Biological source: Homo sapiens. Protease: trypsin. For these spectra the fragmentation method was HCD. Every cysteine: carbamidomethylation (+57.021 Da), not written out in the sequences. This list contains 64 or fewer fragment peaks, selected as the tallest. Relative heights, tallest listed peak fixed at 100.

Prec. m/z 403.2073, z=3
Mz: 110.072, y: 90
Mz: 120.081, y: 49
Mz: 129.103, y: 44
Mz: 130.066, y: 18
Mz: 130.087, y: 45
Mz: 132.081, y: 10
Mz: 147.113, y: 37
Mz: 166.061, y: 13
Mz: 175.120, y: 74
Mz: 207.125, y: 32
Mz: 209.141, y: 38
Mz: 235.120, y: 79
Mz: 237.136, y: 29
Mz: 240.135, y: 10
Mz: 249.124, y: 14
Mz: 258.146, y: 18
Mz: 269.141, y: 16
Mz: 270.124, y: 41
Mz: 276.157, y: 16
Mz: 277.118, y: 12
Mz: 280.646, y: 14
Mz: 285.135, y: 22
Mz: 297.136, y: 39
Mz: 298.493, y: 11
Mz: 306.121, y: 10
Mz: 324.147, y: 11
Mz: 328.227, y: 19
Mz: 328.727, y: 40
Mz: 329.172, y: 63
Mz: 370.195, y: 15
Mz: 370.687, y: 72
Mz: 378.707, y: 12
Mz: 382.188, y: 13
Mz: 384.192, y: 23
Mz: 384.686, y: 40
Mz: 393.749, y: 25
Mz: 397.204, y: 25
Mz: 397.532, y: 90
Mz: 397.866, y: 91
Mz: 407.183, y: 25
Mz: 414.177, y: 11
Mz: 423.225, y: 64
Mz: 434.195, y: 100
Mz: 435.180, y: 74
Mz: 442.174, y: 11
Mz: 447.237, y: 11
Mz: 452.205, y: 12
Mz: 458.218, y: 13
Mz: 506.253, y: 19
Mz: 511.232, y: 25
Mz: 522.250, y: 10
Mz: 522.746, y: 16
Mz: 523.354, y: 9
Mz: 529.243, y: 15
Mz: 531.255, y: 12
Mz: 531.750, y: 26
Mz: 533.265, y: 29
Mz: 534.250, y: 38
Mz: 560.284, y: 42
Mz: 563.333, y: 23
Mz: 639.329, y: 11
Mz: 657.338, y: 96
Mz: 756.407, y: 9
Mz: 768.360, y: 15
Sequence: QWHVPHFEK 0.99
Mods: none
Formula: C58H78N16O13
Mass error: +5.5 ppm
Cleavages seen: 7 of 8
Protein: Spermatogenesis-associated protein 20 (SPATA20, Q8TB22)
Residues: 325-333
Protein's organism: Homo sapiens
Measured neutral mass: 1206.600 Da
Residues the ladder does not order: Q1-W2
Assigned peaks:
* 110.072 = imm(H)
* 120.081 = imm(F)
* 129.103 = y1-H2O+
* 130.087 = y1-NH3+
* 147.113 = y1+
* 207.125 = internal PH-CO
* 209.141 = internal HV-CO
* 235.120 = internal PH
* 237.136 = internal HV
* 249.124 = internal FE-CO
* 258.146 = y2-H2O+
* 276.157 = y2+
* 277.118 = internal FE
* 280.646 = y4++
* 285.135 = internal HF
* 297.136 = b2-H2O+
* 298.493 = y7+++
* 324.147 = internal WH
* 329.172 = y5++
* 370.195 = y6-NH3++
* 378.707 = y6++
* 382.188 = internal PHF
* 384.192 = b6-H2O++
* 384.686 = b6-NH3++
* 397.204 = p-H2O+++
* 397.532 = p-NH3+++
* 397.866 = p-NH3+++ 13C
* 414.177 = internal HFE
* 423.225 = y3+
* 434.195 = b3-H2O+
* 435.180 = b3-NH3+
* 447.237 = y7++
* 452.205 = b3+
* 458.218 = b7-NH3++
* 511.232 = internal PHFE
* 522.250 = b8-H2O++
* 531.255 = b8++
* 533.265 = b4-H2O+
* 534.250 = b4-NH3+
* 560.284 = y4+
* 639.329 = y5-H2O+
* 657.338 = y5+
* 756.407 = y6+
* 768.360 = b6-NH3+